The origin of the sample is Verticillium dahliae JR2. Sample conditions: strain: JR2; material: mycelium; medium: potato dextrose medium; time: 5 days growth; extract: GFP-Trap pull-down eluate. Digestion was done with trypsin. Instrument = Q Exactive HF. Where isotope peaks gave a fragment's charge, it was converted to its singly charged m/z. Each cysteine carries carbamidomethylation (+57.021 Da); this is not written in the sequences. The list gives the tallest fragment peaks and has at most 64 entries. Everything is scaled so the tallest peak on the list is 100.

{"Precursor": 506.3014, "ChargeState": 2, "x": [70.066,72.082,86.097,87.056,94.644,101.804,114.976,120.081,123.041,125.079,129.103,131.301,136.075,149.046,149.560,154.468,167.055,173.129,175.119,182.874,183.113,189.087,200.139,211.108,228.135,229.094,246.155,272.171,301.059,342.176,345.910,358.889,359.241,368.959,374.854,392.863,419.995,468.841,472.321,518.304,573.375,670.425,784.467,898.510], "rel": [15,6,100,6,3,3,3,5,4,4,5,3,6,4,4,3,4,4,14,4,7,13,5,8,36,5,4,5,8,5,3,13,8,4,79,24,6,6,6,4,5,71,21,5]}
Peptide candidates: {"INNPTLLAR": "99%"}
Modifications: none | Chemical formula: C44H78N14O13 | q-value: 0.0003 | Protein: Phosphoketolase (BJF96_g5862, A0A2J8DGH6) | Organism: Verticillium dahliae | Neutral mass: 1010.588 Da | Order not shown by the fragments: none
Ions assigned:
  70.066 immonium P
  86.097 immonium L/I
  87.056 immonium N
  175.119 y1
  200.139 a2
  211.108 b2-NH3
  228.135 b2
  229.094 int NN
  246.155 y2
  342.176 b3
  359.241 y3
  472.321 y4
  573.375 y5
  670.425 y6
  784.467 y7
  898.510 y8